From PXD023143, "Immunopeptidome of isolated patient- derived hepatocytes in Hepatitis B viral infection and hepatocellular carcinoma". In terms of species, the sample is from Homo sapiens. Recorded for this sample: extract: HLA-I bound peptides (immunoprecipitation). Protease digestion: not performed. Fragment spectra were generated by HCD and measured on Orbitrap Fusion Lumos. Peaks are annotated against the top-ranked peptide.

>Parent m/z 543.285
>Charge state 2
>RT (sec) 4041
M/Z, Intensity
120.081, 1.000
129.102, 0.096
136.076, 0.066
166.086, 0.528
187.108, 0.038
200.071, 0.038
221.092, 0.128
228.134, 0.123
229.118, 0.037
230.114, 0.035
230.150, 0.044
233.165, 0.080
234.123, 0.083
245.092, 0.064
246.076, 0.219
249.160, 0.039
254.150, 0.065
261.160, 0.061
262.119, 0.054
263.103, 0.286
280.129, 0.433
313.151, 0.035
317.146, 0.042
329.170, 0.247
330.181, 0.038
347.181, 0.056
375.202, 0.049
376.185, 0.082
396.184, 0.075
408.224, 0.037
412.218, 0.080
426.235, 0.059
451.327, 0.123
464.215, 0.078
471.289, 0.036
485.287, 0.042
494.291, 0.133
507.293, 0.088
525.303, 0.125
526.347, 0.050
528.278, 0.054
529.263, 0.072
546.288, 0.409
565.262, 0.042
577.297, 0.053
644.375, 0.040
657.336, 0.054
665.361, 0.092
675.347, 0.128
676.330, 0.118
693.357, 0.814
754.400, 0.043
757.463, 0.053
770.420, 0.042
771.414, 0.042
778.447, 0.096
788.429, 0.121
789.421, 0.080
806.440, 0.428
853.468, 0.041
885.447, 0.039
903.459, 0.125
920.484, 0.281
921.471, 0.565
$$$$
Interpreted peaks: y1 +F (166.09); y2 +N (280.13); b2 +KT (230.15); b5 +STQ (546.29); b6 +F (693.36); b6²⁺ (347.18); b7 +L (806.44); b8 +N (920.48); y2-H2O (262.12); y2-NH3 (263.10); y3-H2O (375.20); y3-NH3 (376.19); b5-H2O (528.28); b5-NH3 (529.26); b6-H2O (675.35); b6-NH3 (676.33); b7-H2O (788.43); b7-NH3 (789.42); b8-NH3 (903.46); a6 (665.36); a7 (778.45); internal LN (228.13); internal TQ (230.11); internal FL-CO (233.17); internal FL (261.16); internal STQ (317.15); internal STQF (464.22); immonium F (120.08)
Matches: {"KTSTQFLNF": "99%"}
Modified residues: none; Chemical formula: C50H76N12O15; Theoretical neutral mass: 1084.5553 Da; Share of listed intensity explained: 65%; Cleavages seen: 5 of 8; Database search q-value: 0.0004; Protein: AP-2 complex subunit alpha-2 (AP2A2, O94973); Species: Homo sapiens; Measured neutral mass: 1084.555 Da; Residues the ladder does not order: K1-T2, S3-Q5